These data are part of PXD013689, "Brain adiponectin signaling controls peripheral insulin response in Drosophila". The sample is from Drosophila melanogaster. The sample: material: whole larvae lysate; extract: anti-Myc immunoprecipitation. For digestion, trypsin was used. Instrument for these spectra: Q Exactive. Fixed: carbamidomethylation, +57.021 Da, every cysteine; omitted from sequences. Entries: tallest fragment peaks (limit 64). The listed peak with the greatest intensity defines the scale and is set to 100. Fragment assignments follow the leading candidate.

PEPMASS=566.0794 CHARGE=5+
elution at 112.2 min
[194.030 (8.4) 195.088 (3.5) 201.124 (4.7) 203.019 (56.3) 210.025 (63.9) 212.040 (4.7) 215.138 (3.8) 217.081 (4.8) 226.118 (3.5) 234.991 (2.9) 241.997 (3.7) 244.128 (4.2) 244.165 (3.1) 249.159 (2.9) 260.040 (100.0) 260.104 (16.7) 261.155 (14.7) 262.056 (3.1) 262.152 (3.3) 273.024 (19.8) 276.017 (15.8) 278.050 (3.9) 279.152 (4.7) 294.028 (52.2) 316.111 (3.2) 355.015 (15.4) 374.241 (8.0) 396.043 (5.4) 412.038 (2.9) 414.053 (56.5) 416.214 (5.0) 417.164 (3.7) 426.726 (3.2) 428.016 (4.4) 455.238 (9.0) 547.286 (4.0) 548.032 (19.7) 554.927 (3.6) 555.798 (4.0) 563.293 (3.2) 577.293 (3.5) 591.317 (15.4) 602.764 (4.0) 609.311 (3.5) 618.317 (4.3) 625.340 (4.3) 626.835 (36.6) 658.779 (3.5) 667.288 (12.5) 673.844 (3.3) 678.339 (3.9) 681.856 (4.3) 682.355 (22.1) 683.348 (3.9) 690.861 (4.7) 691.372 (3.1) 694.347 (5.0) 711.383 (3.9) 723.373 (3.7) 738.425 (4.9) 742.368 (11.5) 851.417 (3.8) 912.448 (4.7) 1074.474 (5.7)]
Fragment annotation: {"626.835": "y11 2+", "682.355": "y12-NH3 2+", "260.104": "b2", "591.317": "y10 2+", "261.155": "y2", "667.288": "b12 2+", "374.241": "y3", "416.214": "internal KTGE", "738.425": "y6", "690.861": "y12 2+", "681.856": "y12-H2O 2+", "618.317": "y11-NH3 2+", "625.340": "y5", "244.128": "y2-NH3", "547.286": "y9-NH3 2+", "602.764": "b11 2+", "555.798": "y9 2+", "417.164": "internal TGEE", "658.779": "b12-NH3 2+", "316.111": "internal GEE"}
Proposed peptide: MQGETNQKTGEELQAAEDKINHLNK
Estimated confidence: 0.90
Other candidates: nothing close
PTMs: none; Chemical formula: C116H192N36O44S; Monoisotopic mass: 2825.3614 Da; Share of listed intensity explained: 25%; Cleavages seen: 11 of 24; Observed mass: 2825.361 Da